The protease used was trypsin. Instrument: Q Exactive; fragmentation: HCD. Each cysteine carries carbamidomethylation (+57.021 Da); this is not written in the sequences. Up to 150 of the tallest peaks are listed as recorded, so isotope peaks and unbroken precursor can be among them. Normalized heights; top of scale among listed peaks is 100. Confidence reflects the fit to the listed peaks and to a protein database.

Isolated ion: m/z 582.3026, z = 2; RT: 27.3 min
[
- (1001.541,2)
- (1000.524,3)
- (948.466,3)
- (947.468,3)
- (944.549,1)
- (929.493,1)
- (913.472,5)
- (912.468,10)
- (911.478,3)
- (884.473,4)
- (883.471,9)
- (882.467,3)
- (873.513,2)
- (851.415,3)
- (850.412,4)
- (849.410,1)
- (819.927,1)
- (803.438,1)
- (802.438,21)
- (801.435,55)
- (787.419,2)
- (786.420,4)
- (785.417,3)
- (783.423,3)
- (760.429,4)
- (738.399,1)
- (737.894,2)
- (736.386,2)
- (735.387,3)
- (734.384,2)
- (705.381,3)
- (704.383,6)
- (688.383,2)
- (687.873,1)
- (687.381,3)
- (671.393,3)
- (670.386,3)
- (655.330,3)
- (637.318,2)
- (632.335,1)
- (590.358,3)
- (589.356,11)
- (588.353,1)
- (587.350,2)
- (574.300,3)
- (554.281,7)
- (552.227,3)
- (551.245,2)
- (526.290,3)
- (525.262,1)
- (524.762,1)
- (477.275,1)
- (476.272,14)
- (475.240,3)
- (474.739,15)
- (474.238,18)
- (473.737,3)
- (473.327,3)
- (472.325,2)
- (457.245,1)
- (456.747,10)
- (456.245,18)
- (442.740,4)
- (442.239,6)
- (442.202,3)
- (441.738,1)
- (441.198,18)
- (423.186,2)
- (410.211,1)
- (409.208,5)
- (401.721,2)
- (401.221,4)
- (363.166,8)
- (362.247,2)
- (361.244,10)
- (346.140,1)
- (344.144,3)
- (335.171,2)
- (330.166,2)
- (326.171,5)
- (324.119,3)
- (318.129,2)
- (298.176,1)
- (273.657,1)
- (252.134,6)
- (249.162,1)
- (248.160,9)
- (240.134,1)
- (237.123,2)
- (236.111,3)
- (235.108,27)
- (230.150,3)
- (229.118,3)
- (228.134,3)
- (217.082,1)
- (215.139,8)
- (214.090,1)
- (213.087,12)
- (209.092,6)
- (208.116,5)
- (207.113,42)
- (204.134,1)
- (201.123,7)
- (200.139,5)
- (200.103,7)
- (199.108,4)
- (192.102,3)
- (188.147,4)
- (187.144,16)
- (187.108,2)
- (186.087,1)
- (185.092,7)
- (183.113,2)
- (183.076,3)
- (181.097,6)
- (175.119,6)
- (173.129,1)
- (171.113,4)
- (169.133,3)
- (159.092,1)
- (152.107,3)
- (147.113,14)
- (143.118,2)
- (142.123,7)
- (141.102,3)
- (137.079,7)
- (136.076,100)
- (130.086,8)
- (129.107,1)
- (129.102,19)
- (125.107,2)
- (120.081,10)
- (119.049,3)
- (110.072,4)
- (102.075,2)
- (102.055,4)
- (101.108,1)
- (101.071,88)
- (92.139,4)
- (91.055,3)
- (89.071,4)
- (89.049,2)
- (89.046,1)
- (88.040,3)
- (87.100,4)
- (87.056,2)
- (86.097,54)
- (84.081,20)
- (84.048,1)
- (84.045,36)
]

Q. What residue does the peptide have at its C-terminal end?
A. K, lysine.

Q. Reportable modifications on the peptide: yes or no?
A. None.

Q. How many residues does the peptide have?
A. 10 amino acid residues.

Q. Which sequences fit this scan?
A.
- YAQPDIDLTK (99%)

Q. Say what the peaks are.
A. Q-NH3 immonium at 84.045; K-NH3 immonium at 84.081; L/I immonium at 86.097; L/I immonium+i at 87.100; D immonium at 88.040; Q immonium at 101.071; K immonium at 101.108; Q immonium+i at 102.075; y1-H2O at 129.102; y1-NH3 at 130.086; Y immonium at 136.076; Y immonium+i at 137.079; y1 at 147.113; int(PD-CO) at 185.092; int(AQ) at 200.103; int(DI-CO) at 201.123; a2 at 207.113; a2+i at 208.116; int(PD) at 213.087; int(PD)+i at 214.090; int(DI) at 229.118; y2-H2O at 230.150; b2 at 235.108; b2+i at 236.111; y2 at 248.160; y2+i at 249.162; int(PDI) at 326.171; int(DLT) at 330.166; a3 at 335.171; int(DID) at 344.144; b3-NH3 at 346.140; y3 at 361.244; y3+i at 362.247; b3 at 363.166; y7²⁺ at 401.221; y7²⁺+i at 401.721; int(PDID) at 441.198; int(PDID)+i at 442.202; y8-H2O²⁺ at 456.245; y8-H2O²⁺+i at 456.747; y8-H2O²⁺+2i at 457.245; y4 at 476.272; y4+i at 477.275; int(PDIDL) at 554.281; y5 at 589.356; y5+i at 590.358; int(PDIDLT) at 655.330; y6 at 704.383; y6+i at 705.381; y7-H2O at 783.423; y7 at 801.435; y7+i at 802.438; y7+2i at 803.438; y8-H2O at 911.478; y8-NH3 at 912.468; y8-NH3+i at 913.472; y8 at 929.493; y9 at 1000.524
Probable co-eluting peptide: LTPDM[+15.9949]DALIR, charge 2, m/z 580.81; its peaks: y1 at 175.119; b2 at 215.139; y4 at 472.325; y5 at 587.350; y6 at 734.384; y7 at 849.410